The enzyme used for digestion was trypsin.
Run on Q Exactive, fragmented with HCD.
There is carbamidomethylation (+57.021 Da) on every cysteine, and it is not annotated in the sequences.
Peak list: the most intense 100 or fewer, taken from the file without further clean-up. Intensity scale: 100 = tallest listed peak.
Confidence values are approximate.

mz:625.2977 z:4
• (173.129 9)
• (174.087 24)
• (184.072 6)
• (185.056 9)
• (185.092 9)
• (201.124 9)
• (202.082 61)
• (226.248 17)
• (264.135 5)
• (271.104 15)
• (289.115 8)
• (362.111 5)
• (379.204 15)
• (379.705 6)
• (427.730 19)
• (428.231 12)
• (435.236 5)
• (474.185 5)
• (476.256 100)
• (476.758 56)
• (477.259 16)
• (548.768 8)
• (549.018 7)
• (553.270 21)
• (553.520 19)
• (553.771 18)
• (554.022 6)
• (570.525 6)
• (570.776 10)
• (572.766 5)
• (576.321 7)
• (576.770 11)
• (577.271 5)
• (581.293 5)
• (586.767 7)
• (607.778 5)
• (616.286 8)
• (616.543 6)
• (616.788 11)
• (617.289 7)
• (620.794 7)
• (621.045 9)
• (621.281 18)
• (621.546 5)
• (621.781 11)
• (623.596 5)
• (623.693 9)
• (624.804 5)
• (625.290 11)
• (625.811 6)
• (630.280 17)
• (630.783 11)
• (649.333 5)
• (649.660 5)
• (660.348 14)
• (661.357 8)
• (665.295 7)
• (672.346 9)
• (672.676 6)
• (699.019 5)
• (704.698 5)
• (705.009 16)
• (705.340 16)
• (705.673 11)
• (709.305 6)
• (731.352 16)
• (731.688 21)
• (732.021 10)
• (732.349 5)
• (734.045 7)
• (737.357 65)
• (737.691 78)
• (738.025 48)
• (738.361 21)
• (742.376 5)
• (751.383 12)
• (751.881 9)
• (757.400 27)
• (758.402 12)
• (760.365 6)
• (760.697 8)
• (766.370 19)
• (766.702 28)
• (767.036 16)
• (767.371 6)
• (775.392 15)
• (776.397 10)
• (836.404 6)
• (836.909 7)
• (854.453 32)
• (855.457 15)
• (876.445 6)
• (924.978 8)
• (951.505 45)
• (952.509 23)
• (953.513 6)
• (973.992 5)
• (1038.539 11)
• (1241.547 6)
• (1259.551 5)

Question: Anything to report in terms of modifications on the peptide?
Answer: Yes, it bears phosphorylation on S6.

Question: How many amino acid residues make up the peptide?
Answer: 23 residues in total.

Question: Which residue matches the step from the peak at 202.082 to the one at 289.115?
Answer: gap=87.033; residue=serine (S); residue mass=87.032

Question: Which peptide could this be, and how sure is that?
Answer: NSSPPS(ph)PLHPAASHSPPPPQPYR (confidence 0.98)

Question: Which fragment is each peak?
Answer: {"435.24": "y3", "660.35": "y5", "757.40": "y6", "379.20": "y6²⁺", "854.45": "y7", "427.73": "y7²⁺", "951.51": "y8", "476.26": "y8²⁺", "1038.54": "y9", "751.38": "y14²⁺", "924.98": "y17²⁺", "705.01": "y19³⁺", "737.36": "y20³⁺", "553.27": "y20⁴⁺", "766.37": "y21³⁺", "202.08": "b2", "289.12": "b3", "742.38": "y14-H2O²⁺", "184.07": "b2-H2O", "185.06": "b2-NH3", "271.10": "b3-H2O", "174.09": "a2", "620.79": "p-H2O⁴⁺", "621.05": "p-NH3⁴⁺", "185.09": "int SP", "362.11": "int PPS(ph)", "709.31": "int PPS(ph)PLH", "379.71": "y6²⁺+i", "428.23": "y7²⁺+i", "476.76": "y8²⁺+i", "477.26": "y8²⁺+2i", "553.52": "y20⁴⁺+i", "553.77": "y20⁴⁺+2i", "554.02": "y20⁴⁺+3i", "661.36": "y5+i", "705.34": "y19³⁺+i", "705.67": "y19³⁺+2i", "737.69": "y20³⁺+i", "738.03": "y20³⁺+2i", "738.36": "y20³⁺+3i", "751.88": "y14²⁺+i", "758.40": "y6+i", "766.70": "y21³⁺+i", "767.04": "y21³⁺+2i", "767.37": "y21³⁺+3i", "855.46": "y7+i", "952.51": "y8+i", "953.51": "y8+2i"}